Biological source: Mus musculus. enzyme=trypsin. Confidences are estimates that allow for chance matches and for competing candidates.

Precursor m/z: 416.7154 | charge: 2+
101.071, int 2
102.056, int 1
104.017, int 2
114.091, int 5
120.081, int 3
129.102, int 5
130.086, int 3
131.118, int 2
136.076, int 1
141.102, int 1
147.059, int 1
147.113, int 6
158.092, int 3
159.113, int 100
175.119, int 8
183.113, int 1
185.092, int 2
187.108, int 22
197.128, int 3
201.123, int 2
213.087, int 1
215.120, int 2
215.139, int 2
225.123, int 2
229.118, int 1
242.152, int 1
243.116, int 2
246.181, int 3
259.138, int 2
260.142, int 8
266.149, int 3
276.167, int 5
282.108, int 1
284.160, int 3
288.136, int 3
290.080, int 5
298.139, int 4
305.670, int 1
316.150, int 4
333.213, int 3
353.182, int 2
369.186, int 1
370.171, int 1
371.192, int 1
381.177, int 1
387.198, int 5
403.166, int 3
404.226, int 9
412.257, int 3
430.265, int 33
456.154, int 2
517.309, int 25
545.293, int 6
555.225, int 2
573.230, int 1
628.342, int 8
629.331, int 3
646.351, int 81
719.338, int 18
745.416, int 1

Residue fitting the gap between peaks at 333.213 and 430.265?
Between the peaks lies a gap of 97.052, matching proline (P), for which the residue mass is 97.053.

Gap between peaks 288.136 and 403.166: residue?
Gap: 115.030 | Match: aspartate (D) | Residue mass: 115.027

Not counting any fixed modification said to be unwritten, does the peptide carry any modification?
Modified: yes (propionamide on C2).

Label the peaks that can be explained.
147.113 y1+; 246.181 y2+; 333.213 y3+; 430.265 y4+; 545.293 y5+; 719.338 y6+; 288.136 b2+; 403.166 b3+; 129.102 y1-H2O+; 130.086 y1-NH3+; 412.257 y4-H2O+; 260.142 a2+; 266.149 PSV-H2O internal; 284.160 PSV internal

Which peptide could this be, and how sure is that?
LC(+71.04)DPSVK
Reliability: 0.85

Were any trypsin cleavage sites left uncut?
Missed cleavages: none.

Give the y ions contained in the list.
y1, y2, y3, y4, y5 and y6.

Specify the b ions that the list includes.
b2 and b3.